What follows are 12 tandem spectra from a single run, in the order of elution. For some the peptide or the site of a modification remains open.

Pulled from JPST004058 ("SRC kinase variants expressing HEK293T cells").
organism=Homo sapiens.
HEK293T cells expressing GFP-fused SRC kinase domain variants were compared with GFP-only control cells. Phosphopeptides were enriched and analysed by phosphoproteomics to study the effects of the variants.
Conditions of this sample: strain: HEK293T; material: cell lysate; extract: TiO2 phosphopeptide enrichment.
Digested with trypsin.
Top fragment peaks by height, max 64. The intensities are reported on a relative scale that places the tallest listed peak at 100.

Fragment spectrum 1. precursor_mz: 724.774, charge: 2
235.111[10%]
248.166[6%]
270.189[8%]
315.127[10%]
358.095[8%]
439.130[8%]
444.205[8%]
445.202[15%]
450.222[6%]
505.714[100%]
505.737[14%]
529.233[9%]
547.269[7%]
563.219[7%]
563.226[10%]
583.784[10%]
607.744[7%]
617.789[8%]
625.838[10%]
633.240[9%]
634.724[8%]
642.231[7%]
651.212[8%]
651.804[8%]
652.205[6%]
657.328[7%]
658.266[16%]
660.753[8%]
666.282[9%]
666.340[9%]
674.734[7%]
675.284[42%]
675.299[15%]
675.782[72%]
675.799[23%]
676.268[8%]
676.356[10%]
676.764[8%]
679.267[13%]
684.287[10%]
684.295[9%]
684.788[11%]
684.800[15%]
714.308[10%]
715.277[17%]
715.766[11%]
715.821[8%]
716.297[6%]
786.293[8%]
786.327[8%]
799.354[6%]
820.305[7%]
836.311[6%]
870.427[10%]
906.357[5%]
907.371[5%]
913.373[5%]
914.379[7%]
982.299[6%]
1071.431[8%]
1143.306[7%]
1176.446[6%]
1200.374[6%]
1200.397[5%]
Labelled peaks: y6 at 913.373; y7++ at 505.714; y8++ at 563.226; b3 at 439.130; b5 at 651.212; y9-NH3++ at 634.724; prec-H3PO4++ at 675.782; prec-H2O++ at 715.766; int PDSY[Phospho]HR at 836.311
Peptide call: YC[Carbamidomethyl]DPDSY[Phospho]HRR, 0.80; or YC[Carbamidomethyl]DPDS[Phospho]YHRR, 0.05
Same sequence; the site is what is uncertain.
Protein: Splicing factor U2AF 65 kDa subunit (U2AF2, P26368); Location: 463-472; Observed mass: 1447.533 Da

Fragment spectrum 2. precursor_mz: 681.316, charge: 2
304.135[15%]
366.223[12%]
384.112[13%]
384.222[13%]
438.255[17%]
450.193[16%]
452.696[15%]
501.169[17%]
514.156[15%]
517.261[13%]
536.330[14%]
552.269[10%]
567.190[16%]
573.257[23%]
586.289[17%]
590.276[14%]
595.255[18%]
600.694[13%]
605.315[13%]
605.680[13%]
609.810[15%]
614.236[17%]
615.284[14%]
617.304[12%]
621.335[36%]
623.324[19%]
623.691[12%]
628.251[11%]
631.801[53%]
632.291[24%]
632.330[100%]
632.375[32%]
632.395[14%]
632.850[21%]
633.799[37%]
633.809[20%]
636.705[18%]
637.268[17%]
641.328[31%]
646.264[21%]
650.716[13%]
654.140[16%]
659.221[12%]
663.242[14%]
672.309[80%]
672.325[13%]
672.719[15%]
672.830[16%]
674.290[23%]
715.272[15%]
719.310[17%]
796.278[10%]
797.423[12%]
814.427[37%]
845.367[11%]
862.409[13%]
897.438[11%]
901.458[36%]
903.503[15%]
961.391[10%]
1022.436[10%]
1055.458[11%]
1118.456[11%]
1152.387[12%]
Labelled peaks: y5 at 517.261; y8 at 814.427; y9 at 901.458; b7 at 845.367; b10 at 1118.456; y4-H2O at 384.222; b8-H3PO4 at 862.409; prec-H3PO4++ at 632.330; prec-H2O++ at 672.309
Peptide call: RS[Phospho]HSPSIDGTPK, 0.45; or RSHS[Phospho]PSIDGTPK, 0.40
Same sequence; the site is what is uncertain.
Protein: Poly(A) polymerase gamma (PAPOLG, Q9BWT3); Location: 645-656; Observed mass: 1360.617 Da

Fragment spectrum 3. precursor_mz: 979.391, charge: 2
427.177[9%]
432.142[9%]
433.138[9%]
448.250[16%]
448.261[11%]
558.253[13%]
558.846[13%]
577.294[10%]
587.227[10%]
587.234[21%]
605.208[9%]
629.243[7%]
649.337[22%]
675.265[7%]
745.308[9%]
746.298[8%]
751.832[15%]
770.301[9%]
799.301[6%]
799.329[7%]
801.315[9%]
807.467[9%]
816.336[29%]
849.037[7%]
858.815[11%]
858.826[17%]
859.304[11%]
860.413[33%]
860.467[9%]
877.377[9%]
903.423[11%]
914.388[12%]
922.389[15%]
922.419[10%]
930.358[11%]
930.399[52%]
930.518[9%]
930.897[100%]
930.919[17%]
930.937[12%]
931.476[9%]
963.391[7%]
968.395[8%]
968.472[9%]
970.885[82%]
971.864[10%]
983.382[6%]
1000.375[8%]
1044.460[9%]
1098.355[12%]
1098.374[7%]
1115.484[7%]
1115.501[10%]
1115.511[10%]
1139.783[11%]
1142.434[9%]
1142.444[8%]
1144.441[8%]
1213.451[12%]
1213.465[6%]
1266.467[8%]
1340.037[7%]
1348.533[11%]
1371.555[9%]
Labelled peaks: y4 at 448.250; y5 at 577.294; y8 at 860.413; y10 at 1142.434; y11 at 1213.465; y13 at 1371.555; b5 at 587.234; b7 at 745.308; b8 at 816.336; b10 at 1098.355; y10-H3PO4 at 1044.460; y11-H3PO4 at 1115.501; y11-H3PO4++ at 558.253; y15-H3PO4++ at 751.832; b8-NH3 at 799.301; b10-H3PO4 at 1000.375; prec-H3PO4++ at 930.399; prec-NH3++ at 970.885; prec-H3PO4++ isotope at 930.897
Peptide call: LEDNDSAAS[Phospho]DPDAETTAR, 0.90
Molecular formula: C73H117N22O39P; Theoretical neutral mass: 1956.7586 Da; Protein: Centrosomal protein of 41 kDa (CEP41, Q9BYV8); Location: 91-108; Observed mass: 1956.767 Da

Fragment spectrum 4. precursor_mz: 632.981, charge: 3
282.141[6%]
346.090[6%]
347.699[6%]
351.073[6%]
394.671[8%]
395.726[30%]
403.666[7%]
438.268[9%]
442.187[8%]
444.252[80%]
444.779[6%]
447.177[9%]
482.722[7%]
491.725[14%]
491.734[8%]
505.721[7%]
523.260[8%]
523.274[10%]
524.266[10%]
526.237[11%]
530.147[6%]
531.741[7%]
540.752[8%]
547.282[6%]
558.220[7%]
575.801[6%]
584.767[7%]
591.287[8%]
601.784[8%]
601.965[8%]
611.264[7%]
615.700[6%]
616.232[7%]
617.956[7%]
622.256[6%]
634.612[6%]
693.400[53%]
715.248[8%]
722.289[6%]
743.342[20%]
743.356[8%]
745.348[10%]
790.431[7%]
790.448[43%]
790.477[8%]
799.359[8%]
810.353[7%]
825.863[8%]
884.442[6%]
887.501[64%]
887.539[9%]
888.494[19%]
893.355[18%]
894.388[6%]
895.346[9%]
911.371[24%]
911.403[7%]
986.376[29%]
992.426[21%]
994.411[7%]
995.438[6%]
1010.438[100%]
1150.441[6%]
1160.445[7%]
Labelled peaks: y4 at 438.268; y7 at 693.400; y8 at 790.448; y8++ at 395.726; y9 at 887.501; y9++ at 444.252; b8 at 911.371; b9 at 1010.438; b9++ at 505.721; b7-H2O++ at 403.666; b8-H2O at 893.355; b8-H2O++ at 447.177; b9-H2O at 992.426
Peptide call: NKPGPY[Phospho]SSVPPPSAPPPK, 0.90
Molecular formula: C84H130N21O27P; Theoretical neutral mass: 1895.9183 Da; Protein: Nucleolar and coiled-body phosphoprotein 1 (NOLC1, Q14978); Location: 284-301; Observed mass: 1895.921 Da

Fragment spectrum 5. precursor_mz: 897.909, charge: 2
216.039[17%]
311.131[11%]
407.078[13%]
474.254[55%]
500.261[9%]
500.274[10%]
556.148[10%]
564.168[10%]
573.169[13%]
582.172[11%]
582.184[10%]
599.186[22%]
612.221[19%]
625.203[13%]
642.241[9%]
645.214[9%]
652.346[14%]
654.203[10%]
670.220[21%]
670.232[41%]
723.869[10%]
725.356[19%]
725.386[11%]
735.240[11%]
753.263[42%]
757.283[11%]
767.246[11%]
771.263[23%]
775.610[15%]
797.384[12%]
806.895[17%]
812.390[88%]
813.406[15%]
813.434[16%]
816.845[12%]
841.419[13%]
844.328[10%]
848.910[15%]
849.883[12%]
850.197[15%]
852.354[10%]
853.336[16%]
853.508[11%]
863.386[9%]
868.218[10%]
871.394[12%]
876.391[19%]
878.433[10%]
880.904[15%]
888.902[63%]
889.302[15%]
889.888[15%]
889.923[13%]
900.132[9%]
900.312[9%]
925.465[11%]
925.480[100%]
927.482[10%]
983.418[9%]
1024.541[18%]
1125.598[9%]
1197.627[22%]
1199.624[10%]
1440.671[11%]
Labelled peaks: y5 at 725.356; y6 at 812.390; y7 at 925.465; y9 at 1125.598; b5 at 670.232; b6 at 757.283; b8 at 983.418; b7-H2O at 852.354; prec-H3PO4++ at 848.910; prec-H2O++ at 888.902
Peptide call: DEDFYSILSLNS[Phospho]RR, 0.85
Molecular formula: C74H116N21O29P; Theoretical neutral mass: 1793.7985 Da; Protein: Probable E3 ubiquitin-protein ligase MARCHF10 (MARCHF10, Q8NA82); Location: 273-286; Observed mass: 1793.803 Da

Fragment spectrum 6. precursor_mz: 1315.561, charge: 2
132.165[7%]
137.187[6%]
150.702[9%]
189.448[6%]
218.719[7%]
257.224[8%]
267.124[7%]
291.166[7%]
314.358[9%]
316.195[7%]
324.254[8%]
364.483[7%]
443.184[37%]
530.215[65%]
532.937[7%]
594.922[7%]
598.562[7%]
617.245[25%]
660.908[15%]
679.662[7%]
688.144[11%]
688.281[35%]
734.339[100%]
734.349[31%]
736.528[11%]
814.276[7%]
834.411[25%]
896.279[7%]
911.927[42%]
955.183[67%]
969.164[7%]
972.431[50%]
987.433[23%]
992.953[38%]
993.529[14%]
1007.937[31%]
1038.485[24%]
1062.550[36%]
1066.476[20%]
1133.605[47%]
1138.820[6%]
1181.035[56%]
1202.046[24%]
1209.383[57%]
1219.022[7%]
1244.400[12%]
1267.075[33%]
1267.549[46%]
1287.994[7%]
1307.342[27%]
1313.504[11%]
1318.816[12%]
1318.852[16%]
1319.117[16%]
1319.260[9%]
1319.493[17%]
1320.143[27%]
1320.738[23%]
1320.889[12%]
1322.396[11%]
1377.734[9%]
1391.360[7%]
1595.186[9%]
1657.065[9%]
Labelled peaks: y8 at 734.339; b5 at 530.215; b6 at 617.245; b7 at 688.281; b10 at 987.433
Peptide call: SPSEESAPTTSPESVS[Phospho]GSVPSSGSSGR, 0.25; or SPSEESAPTTSPESVSGS[Phospho]VPSSGSSGR, 0.20; or SPSEESAPTTSPES[Phospho]VSGSVPSSGSSGR, 0.05; or SPSEESAPTTS[Phospho]PESVSGSVPSSGSSGR, 0.05
Same sequence; the site is what is uncertain.
Observed mass: 2629.107 Da

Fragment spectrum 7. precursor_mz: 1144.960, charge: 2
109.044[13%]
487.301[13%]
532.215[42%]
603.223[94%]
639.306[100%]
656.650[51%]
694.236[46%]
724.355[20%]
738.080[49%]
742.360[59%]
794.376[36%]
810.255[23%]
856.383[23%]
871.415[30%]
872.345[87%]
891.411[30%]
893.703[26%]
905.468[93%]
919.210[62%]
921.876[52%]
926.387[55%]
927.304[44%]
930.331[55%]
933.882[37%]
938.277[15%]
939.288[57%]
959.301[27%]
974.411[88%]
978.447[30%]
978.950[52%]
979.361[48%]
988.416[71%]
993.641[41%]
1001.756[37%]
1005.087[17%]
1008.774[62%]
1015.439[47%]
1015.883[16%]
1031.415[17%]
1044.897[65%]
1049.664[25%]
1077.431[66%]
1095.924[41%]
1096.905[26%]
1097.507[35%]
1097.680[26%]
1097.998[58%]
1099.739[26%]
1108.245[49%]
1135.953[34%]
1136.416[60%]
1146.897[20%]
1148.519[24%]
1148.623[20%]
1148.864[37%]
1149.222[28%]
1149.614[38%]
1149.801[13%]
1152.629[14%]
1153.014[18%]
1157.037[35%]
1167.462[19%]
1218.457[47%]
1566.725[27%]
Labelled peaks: y4 at 532.215; y6 at 742.360; b5 at 694.236; b7 at 938.277; prec-H2O++ at 1135.953
Peptide call: HY[Phospho]SPEDEPSPEAQPIAAY[Phospho]K, 0.35; or HYS[Phospho]PEDEPSPEAQPIAAY[Phospho]K, 0.20
Same sequence; the site is what is uncertain.
Observed mass: 2287.905 Da

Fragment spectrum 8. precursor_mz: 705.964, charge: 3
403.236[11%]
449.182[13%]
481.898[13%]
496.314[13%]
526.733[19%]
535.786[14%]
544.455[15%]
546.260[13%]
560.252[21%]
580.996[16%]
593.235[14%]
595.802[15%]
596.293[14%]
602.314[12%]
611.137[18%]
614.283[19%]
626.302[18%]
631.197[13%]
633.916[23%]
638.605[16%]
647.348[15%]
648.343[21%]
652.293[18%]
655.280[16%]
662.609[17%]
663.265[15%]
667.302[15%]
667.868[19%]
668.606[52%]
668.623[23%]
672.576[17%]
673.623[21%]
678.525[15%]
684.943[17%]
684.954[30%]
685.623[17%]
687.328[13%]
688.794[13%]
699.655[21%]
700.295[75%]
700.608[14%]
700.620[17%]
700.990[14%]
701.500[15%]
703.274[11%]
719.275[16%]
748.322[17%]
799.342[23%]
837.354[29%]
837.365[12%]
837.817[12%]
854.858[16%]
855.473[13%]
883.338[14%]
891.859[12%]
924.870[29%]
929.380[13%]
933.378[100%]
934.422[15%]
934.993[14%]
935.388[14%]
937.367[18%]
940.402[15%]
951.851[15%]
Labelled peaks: y5 at 593.235; y7 at 837.354; y15++ at 933.378; b9++ at 560.252; b11++ at 688.794
Peptide call: IHTGDRPY[Phospho]VC[Carbamidomethyl]PFDGC[Carbamidomethyl]NK, 0.90
Molecular formula: C87H131N26O30PS2; Theoretical neutral mass: 2114.8703 Da; Protein: Transcriptional repressor protein YY1 (YY1, P25490); Location: 376-392; Observed mass: 2114.870 Da

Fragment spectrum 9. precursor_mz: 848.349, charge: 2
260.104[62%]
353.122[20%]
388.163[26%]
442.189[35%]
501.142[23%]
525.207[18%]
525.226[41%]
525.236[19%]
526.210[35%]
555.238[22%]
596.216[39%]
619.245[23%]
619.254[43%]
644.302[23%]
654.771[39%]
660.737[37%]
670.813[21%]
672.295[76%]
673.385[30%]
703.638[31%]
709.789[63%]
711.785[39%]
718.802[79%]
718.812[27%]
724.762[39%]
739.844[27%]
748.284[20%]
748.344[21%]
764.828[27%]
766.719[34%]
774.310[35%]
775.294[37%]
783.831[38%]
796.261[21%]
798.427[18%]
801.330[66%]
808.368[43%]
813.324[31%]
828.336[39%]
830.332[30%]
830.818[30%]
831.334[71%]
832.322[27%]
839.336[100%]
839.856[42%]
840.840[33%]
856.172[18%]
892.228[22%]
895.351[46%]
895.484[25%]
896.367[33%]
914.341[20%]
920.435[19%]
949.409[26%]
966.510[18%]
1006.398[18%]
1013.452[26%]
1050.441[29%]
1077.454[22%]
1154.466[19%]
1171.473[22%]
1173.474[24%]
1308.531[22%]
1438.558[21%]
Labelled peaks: y4 at 619.245; y5 at 748.284; y6 at 895.351; y8 at 1171.473; y9 at 1308.531; y9++ at 654.771; y10++ at 718.802; b2 at 260.104; b3 at 388.163; b4 at 525.226; b5 at 672.295; b6 at 801.330; b8 at 1077.454; b9++ at 660.737; b10++ at 724.762; b11++ at 775.294; y7-H2O at 1006.398; y8-NH3 at 1154.466; y10-H2O++ at 709.789; y11-NH3++ at 774.310; prec-H2O++ at 839.336
Peptide call: MQQHFEFEY[Phospho]QTK, 0.99
Molecular formula: C73H103N18O25PS; Theoretical neutral mass: 1694.6800 Da; Protein: Asparagine synthetase [glutamine-hydrolyzing] (ASNS, P08243); Location: 84-95; Observed mass: 1694.683 Da

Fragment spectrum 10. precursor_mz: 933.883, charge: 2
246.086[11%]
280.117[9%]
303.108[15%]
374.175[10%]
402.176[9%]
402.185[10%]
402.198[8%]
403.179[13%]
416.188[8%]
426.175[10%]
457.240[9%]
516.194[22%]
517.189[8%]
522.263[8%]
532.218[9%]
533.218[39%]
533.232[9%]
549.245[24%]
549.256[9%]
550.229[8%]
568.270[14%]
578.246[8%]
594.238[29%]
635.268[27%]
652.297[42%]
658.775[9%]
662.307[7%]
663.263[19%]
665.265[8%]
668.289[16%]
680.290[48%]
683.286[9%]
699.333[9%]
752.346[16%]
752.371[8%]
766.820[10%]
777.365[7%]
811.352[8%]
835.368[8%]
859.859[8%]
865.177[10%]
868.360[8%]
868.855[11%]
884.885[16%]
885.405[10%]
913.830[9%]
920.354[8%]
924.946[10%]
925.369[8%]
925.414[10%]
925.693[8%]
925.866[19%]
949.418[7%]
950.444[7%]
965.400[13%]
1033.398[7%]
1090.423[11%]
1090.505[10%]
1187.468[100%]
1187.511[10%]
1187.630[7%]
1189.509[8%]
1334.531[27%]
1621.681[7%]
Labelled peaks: y4 at 568.270; y6 at 752.346; y8 at 1033.398; y9 at 1090.423; y10 at 1187.468; y10++ at 594.238; y11 at 1334.531; y14 at 1621.681; y14++ at 811.352; y15++ at 868.360; b2 at 246.086; b3 at 303.108; b4 at 402.176; b5 at 533.218; b6 at 680.290; y11-H2O++ at 658.775; y15-NH3++ at 859.859; b5-NH3 at 516.194; b6-NH3 at 663.263; a6 at 652.297; prec-H3PO4++ at 884.885; prec-NH3++ at 925.369; int FPGN at 416.188; int PSYTE at 578.246; y15++ isotope at 868.855
Peptide call: MNGVMFPGNS[Phospho]PSYTER, 0.90; or MNGVMFPGNSPSY[Phospho]TER, 0.10
Same sequence; the site is what is uncertain.
Molecular formula: C76H116N21O28PS2; Theoretical neutral mass: 1865.7478 Da; Protein: Serine/threonine-protein phosphatase 4 regulatory subunit 2 (PPP4R2, Q9NY27); Location: 150-165; Observed mass: 1865.751 Da

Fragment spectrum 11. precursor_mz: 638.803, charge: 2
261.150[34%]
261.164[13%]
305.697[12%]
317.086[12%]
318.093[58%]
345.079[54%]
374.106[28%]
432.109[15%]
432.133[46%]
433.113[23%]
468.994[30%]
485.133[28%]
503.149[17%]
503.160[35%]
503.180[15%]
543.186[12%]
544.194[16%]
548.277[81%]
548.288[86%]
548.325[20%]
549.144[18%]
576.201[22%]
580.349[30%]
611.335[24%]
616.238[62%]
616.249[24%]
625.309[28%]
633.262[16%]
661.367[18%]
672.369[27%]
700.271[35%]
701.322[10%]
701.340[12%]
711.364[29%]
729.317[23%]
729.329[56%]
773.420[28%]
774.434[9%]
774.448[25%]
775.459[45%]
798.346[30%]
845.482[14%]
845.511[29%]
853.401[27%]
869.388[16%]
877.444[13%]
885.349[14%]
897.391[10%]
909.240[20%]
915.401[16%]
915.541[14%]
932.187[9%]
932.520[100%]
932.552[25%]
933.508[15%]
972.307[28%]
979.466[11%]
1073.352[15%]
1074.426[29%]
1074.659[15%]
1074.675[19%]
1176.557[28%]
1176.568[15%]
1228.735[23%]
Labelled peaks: y4 at 548.288; y5 at 661.367; y6 at 774.448; y7 at 845.482; y8 at 932.520; b2 at 345.079; b3 at 432.109; b4 at 503.149; b5 at 616.238; b6 at 729.317; b7 at 915.401; b7-H2O at 897.391; a2 at 317.086; a6 at 701.322
Peptide call: TY[Phospho]SALIWTNK, 0.99
Molecular formula: C56H86N13O19P; Theoretical neutral mass: 1275.5901 Da; Protein: tRNA pseudouridine synthase Pus10 (PUS10, Q3MIT2); Location: 413-422; Observed mass: 1275.591 Da

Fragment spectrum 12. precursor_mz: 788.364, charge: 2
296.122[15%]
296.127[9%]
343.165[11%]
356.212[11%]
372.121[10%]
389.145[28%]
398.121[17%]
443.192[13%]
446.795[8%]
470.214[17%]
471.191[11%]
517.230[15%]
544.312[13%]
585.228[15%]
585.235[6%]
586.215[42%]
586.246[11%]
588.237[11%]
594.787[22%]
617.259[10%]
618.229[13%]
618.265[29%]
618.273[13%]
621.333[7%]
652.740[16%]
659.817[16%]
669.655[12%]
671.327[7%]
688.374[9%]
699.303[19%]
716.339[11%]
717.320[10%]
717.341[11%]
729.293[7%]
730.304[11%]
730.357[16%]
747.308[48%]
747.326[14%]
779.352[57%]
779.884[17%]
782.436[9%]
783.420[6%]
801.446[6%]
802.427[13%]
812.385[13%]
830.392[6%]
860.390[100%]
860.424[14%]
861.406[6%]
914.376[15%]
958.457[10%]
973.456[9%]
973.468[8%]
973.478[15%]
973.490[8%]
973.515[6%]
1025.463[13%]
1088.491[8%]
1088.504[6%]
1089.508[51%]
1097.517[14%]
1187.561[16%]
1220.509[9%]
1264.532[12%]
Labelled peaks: y4 at 618.265; y5 at 747.308; y6 at 860.390; y7 at 973.478; y8 at 1088.504; y9 at 1187.561; y10++ at 659.817; b3 at 389.145; b6 at 716.339; b8 at 958.457; y5-H2O at 729.293; b3-NH3 at 372.121; b4-H2O at 470.214; b4-NH3 at 471.191; b5-H2O at 585.235; b5-NH3 at 586.215; b6-NH3 at 699.303; b7-NH3 at 812.385; prec-H2O++ at 779.352
Peptide call: QEMVDIIETVY[Phospho]R, 0.99
Molecular formula: C65H107N16O25PS; Theoretical neutral mass: 1574.7052 Da; Protein: Thioredoxin-like protein 4A (TXNL4A, P83876); Location: 110-121; Observed mass: 1574.713 Da